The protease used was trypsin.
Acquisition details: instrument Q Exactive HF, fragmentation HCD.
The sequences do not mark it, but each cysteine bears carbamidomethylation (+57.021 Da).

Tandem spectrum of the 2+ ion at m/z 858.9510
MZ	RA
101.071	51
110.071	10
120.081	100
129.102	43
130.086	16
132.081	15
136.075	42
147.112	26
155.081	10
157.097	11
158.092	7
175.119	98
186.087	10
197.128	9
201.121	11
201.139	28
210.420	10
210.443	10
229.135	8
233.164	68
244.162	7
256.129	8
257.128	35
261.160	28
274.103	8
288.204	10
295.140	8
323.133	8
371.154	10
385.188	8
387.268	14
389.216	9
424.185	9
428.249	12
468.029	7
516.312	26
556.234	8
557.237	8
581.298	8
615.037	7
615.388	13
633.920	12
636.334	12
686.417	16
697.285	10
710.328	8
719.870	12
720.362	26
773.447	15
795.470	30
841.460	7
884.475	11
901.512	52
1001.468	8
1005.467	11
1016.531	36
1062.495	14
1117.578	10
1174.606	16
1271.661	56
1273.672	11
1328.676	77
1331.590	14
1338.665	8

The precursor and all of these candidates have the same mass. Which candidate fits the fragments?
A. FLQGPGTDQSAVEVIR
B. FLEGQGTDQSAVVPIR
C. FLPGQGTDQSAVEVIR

Answer: A
Matched b and y ion counts: 16 for A, 3 for B and 12 for C.

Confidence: 0.99
Fragment matches:
101.07: imm. Q
120.08: imm. F
155.08: internal-GP
158.09: y1-NH3
175.12: y1
186.09: internal-QG
233.16: a2
256.13: internal-PGT
261.16: b2
274.10: internal-GTD
288.20: y2
371.15: internal-PGTD
387.27: y3
389.22: b3
516.31: y4
615.39: y5
636.33: y12++
686.42: y6
719.87: y14-H2O++
720.36: y14-NH3++
773.45: y7
884.48: y8-NH3
901.51: y8
1016.53: y9
1117.58: y10
1174.61: y11
1271.66: y12
1328.68: y13